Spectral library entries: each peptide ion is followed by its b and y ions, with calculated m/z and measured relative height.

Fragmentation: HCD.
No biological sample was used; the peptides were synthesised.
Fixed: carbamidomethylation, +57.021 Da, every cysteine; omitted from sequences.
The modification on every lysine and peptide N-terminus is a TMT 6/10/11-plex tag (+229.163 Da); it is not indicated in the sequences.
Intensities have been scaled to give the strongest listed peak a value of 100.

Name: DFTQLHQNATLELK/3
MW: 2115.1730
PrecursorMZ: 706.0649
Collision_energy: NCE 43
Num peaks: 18
345.197 22 b1
376.276 46 y1
486.261 13 b6²⁺
489.360 37 y2
492.266 21 b2
550.290 15 b7²⁺
593.313 40 b3
607.312 8 b8²⁺
618.402 24 y3
642.830 3 b9²⁺
721.372 100 b4
731.486 14 y4
832.534 12 y5
834.456 54 b5
903.571 6 y6
971.515 4 b6
1017.614 6 y7
1145.673 2 y8

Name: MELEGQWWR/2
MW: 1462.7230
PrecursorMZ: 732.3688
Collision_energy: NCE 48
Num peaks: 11
175.119 92 y1
361.211 62 b1
490.253 100 b2
547.278 8 y3
603.337 40 b3
675.336 2 y4
789.401 27 b5
861.400 2 y6
917.460 13 b6
974.484 6 y7
1103.527 3 y8

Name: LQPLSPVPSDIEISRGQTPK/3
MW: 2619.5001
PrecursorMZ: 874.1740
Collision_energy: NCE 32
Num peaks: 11
343.254 43 b1
471.313 100 b2
473.328 29 y2
558.340 14 y8²⁺
679.404 71 y10²⁺
768.482 14 b5
828.960 29 y13²⁺
927.020 43 y15²⁺
964.603 14 b7
970.536 14 y16²⁺
1075.605 71 y18²⁺

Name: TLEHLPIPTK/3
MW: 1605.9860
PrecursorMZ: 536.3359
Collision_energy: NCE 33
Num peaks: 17
287.692 33 y3²⁺
344.234 1 y4²⁺
355.705 70 b4²⁺
376.276 8 y1
392.760 3 y5²⁺
412.247 33 b5²⁺
444.302 2 b2
449.302 1 y6²⁺
460.774 15 b6²⁺
477.323 6 y2
517.316 9 b7²⁺
573.345 27 b3
574.376 100 y3
687.460 4 y4
710.403 31 b4
784.513 21 y5
823.488 19 b5

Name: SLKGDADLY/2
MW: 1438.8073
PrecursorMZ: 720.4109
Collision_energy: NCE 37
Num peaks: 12
182.081 1 y1
317.202 6 b1
422.786 1 b4²⁺
430.286 4 b2
480.300 46 b5²⁺
515.818 4 b6²⁺
573.332 100 b7²⁺
629.874 8 b8²⁺
959.593 2 b5
1010.536 2 y7
1123.620 2 y8
1145.657 2 b7

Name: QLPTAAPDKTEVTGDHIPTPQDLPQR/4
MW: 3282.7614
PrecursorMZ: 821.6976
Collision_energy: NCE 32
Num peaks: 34
175.119 2 y1
358.229 7 b1
400.230 5 y3
427.230 18 y7²⁺
471.313 14 b2
477.754 2 y8²⁺
513.314 19 y4
526.280 5 y9²⁺
582.822 2 y10²⁺
628.341 3 y5
669.413 3 b4
690.916 3 b9²⁺
707.384 54 b16³⁺
740.450 6 b5
741.440 4 b10²⁺
745.079 13 b17³⁺
756.400 2 y6
805.961 9 b11²⁺
811.113 1 b19³⁺
811.488 10 b6
853.453 19 y7
855.496 11 b12²⁺
906.019 5 b13²⁺
924.492 3 b22³⁺
934.530 4 b14²⁺
938.493 1 y24³⁺
954.500 4 y8
992.044 75 b15²⁺
1023.567 4 b8
1051.553 100 y9
1060.573 21 b16²⁺
1117.115 6 b17²⁺
1164.637 3 y10
1165.641 2 b18²⁺

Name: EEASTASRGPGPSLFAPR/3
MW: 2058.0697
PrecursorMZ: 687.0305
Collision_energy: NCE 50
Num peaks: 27
172.108 7 y3²⁺
175.119 100 y1
272.172 46 y2
343.209 17 y3
359.213 59 b1
394.227 2 y7²⁺
488.255 88 b2
490.277 21 y4
559.292 52 b3
559.786 3 b9²⁺
603.361 10 y5
608.312 2 b10²⁺
636.823 14 b11²⁺
646.325 42 b4
685.349 8 b12²⁺
690.393 15 y6
728.865 5 b13²⁺
747.372 27 b5
785.407 4 b14²⁺
786.418 3 y16²⁺
787.446 13 y7
818.409 17 b6
844.468 20 y8
905.441 11 b7
941.520 15 y9
998.542 20 y10
1272.638 4 b11

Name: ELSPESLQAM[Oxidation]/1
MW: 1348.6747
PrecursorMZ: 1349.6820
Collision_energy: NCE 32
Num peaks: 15
166.053 3 y1
237.090 3 y2
359.213 34 b1
365.149 4 y3
472.297 47 b2
478.233 1 y4
559.329 100 b3
656.382 2 b4
785.424 56 b5
791.360 12 y7
872.456 83 b6
878.392 2 y8
985.540 70 b7
1113.599 83 b8
1184.636 48 b9

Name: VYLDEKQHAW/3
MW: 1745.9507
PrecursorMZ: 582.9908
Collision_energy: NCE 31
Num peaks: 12
205.097 8 y1
276.134 9 y2
329.239 5 b1
413.193 7 y3
492.302 10 b2
514.280 4 y6²⁺
603.860 33 b6²⁺
605.386 7 b3
667.890 100 b7²⁺
720.413 22 b4
736.419 10 b8²⁺
849.456 4 b5

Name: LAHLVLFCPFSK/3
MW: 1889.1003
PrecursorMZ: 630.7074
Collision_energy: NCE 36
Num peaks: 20
276.179 52 b3²⁺
332.721 100 b4²⁺
343.254 4 b1
354.218 9 y4²⁺
376.276 23 y1
382.255 87 b5²⁺
414.291 12 b2
438.797 39 b6²⁺
463.308 41 y2
512.331 3 b7²⁺
551.350 62 b3
610.376 25 y3
664.434 32 b4
707.429 90 y4
763.503 23 b5
867.460 16 y5
876.587 15 b6
1014.528 12 y6
1023.655 3 b7
1127.612 4 y7

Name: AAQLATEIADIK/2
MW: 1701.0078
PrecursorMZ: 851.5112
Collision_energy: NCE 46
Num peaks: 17
301.207 78 b1
372.244 74 b2
376.276 51 y1
489.360 56 y2
500.303 100 b3
604.387 9 y3
613.387 33 b4
675.424 8 y4
684.424 21 b5
785.472 10 b6
788.508 4 y5
914.514 11 b7
917.551 2 y6
1018.598 1 y7
1027.599 2 b8
1089.635 1 y8
1213.663 3 b10